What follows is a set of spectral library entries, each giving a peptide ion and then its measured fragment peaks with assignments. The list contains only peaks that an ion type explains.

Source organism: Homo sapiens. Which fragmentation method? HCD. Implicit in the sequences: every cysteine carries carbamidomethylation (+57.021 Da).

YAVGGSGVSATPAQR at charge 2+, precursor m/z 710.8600
<pre>
(136.075; 16) "immonium Y";
(175.118; 5) "y1";
(207.112; 26) "a2";
(235.108; 65) "b2";
(471.266; 86) "y4";
(572.314; 27) "y5";
(574.260; 10) "b7-H2O";
(643.351; 27) "y6";
(673.325; 9) "b8-H2O";
(730.382; 100) "y7";
(829.451; 13) "y8";
(886.473; 38) "y9";
(973.499; 28) "y10";
(1087.549; 44) "y12"
</pre>
Match confidence: very high, 99%

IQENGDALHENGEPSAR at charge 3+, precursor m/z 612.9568
<pre>
(110.072; 30) "immonium H";
(175.120; 24) "y1";
(225.124; 26) "b2-NH3";
(240.099; 5) "int QE-H2O";
(242.152; 31) "b2";
(258.110; 5) "int QE";
(333.190; 5) "y3";
(430.244; 100) "y4";
(616.307; 19) "y6";
(713.324; 5) "y7-NH3";
(730.355; 57) "y7";
(859.390; 43) "y8";
(996.451; 39) "y9";
(1109.557; 6) "y10"
</pre>
Match confidence: very high, 99%

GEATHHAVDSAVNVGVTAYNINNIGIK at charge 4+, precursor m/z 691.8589
<pre>
(129.103; 63) "y1-H2O";
(130.087; 32) "y1-NH3";
(136.077; 87) "immonium Y";
(147.114; 44) "y1";
(214.120; 36) "int VN";
(240.136; 68) "int SAV-H2O";
(258.146; 22) "int SAV";
(278.115; 23) "int YN";
(317.220; 54) "y3";
(430.304; 21) "y4";
(529.739; 46) "b11-H2O^2";
(538.745; 50) "b11^2";
(544.349; 25) "y5";
(588.278; 46) "b12^2";
(645.300; 93) "b13^2";
(658.393; 100) "y6";
(694.837; 42) "b14^2";
(704.313; 20) "b7";
(723.347; 55) "b15^2";
(771.476; 50) "y7";
(803.385; 23) "b8";
(885.521; 67) "y8";
(918.407; 20) "b9";
(1031.559; 22) "y9-NH3";
(1048.585; 71) "y9";
(1076.481; 23) "b11"
</pre>
Match confidence: very high, 99%

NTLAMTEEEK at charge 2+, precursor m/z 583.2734
<pre>
(84.081; 34) "immonium K-NH3";
(86.097; 83) "immonium L/I";
(87.055; 16) "a1";
(102.055; 10) "immonium E";
(129.102; 69) "y1-H2O";
(130.086; 16) "y1-NH3";
(147.112; 30) "y1";
(188.102; 61) "a2";
(198.086; 27) "b2-H2O";
(216.097; 87) "b2";
(276.154; 15) "y2";
(311.171; 27) "b3-H2O";
(329.181; 22) "b3";
(387.187; 11) "y3-H2O";
(534.239; 11) "y4";
(635.287; 31) "y5";
(766.325; 51) "y6";
(837.362; 100) "y7";
(950.445; 52) "y8"
</pre>
Match confidence: very high, 99%